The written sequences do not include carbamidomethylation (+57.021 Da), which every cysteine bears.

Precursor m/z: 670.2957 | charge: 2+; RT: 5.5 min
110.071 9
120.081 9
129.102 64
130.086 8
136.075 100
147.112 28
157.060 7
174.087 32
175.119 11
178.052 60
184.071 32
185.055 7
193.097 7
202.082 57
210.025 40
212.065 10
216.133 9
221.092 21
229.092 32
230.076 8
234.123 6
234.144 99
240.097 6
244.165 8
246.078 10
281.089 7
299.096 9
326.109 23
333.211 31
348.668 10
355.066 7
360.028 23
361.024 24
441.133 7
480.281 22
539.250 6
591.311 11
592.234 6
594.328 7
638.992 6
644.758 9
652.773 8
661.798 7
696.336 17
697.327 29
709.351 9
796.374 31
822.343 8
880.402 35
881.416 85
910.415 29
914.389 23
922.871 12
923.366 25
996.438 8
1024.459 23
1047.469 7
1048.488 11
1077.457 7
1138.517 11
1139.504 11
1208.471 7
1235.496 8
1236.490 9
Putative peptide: NSNNNSDNFVSK
Confidence: confident, 99%
Molecular formula: C53H82N18O23
Calculated monoisotopic mass: 1338.5800 Da
Precursor mass error: -2.4 ppm
Intensity explained: 40%
Bonds covered: 10 of 11
From protein: Poly [ADP-ribose] polymerase (DDB_G0289141, Q54HY5)
Residues: 1487-1498
Observed mass: 1338.577 Da
Interpreted peaks:
110.071 9 ?
120.081 9 immonium F
129.102 64 y1-H2O
130.086 8 y1-NH3
136.075 100 ?
147.112 28 y1
157.060 7 ?
174.087 32 a2
175.119 11 ?
178.052 60 ?
184.071 32 b2-H2O
185.055 7 b2-NH3
193.097 7 ?
202.082 57 b2
210.025 40 ?
212.065 10 ?
216.133 9 y2-H2O
221.092 21 ?
229.092 32 ?
230.076 8 ?
234.123 6 ?
234.144 99 y2
240.097 6 ?
244.165 8 ?
246.078 10 ?
281.089 7 ?
299.096 9 b3-NH3
326.109 23 ?
333.211 31 y3
348.668 10 ?
355.066 7 ?
360.028 23 ?
361.024 24 ?
441.133 7 ?
480.281 22 y4
539.250 6 ?
591.311 11 ?
592.234 6 ?
594.328 7 y5
638.992 6 ?
644.758 9 ?
652.773 8 ?
661.798 7 ?
696.336 17 ?
697.327 29 ?
709.351 9 y6
796.374 31 y7
822.343 8 ?
880.402 35 ?
881.416 85 ?
910.415 29 y8
914.389 23 ?
922.871 12 ?
923.366 25 ?
996.438 8 ?
1024.459 23 y9
1047.469 7 ?
1048.488 11 ?
1077.457 7 ?
1138.517 11 y10
1139.504 11 ?
1208.471 7 ?
1235.496 8 ?
1236.490 9 ?

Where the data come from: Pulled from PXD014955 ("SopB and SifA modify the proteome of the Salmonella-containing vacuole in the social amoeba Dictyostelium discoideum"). Species listed for the study: Dictyostelium discoideum and Salmonella enterica subsp. enterica serovar Typhimurium str. 14028S. Conditions of this sample: fraction: gel slice 1. Protein cleavage by trypsin. Spectra were acquired by HCD fragmentation; the instrument was Q Exactive.